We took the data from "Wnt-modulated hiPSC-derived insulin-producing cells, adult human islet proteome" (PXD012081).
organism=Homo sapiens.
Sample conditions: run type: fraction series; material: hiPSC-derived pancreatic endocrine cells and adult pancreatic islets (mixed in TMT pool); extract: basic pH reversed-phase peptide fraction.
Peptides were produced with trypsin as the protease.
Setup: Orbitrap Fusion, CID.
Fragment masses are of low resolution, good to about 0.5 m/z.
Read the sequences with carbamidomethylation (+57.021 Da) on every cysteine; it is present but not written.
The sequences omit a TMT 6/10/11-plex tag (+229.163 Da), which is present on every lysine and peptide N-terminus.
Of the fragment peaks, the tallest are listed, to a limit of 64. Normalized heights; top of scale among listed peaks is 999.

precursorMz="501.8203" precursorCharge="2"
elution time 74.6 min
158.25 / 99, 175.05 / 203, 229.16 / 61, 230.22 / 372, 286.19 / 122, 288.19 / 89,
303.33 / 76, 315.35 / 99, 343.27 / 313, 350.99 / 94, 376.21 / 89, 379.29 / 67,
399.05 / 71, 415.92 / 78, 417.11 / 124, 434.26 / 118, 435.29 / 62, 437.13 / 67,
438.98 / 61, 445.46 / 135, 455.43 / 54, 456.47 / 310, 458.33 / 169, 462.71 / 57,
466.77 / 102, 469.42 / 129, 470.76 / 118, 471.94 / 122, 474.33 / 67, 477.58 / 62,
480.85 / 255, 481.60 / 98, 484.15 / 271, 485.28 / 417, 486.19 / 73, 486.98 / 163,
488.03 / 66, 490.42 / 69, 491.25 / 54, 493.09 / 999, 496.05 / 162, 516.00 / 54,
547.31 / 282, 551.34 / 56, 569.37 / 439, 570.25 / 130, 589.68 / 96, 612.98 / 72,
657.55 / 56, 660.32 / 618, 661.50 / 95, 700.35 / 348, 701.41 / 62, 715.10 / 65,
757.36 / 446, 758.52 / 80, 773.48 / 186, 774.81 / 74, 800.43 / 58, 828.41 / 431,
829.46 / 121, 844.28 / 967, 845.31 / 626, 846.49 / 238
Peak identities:
175.05: y1
229.16: y2-17
286.19: y3-17
315.35: a1
343.27: b1
417.11: y4-17
434.26: y4
456.47: b2
493.09: parent-18^2
547.31: y5
551.34: b3-18
569.37: b3
570.25: b3 13C
660.32: y6
661.50: y6 13C
700.35: b4
701.41: b4 13C
757.36: b5
758.52: b5 13C
800.43: a6
828.41: b6
829.46: b6 13C
Interpretation: LLLMGAR, 0.99
PTMs: only the fixed ones
Molecular formula: C42[13C]4H84N11[15N]O10S
Precursor error: +0.2 ppm
Share of listed intensity explained: 47%
Backbone bonds with an ion: 6 of 6
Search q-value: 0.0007
From protein: Apolipoprotein B-100 (APOB, P04114)
Location: 798-804
Order not shown by the fragments: none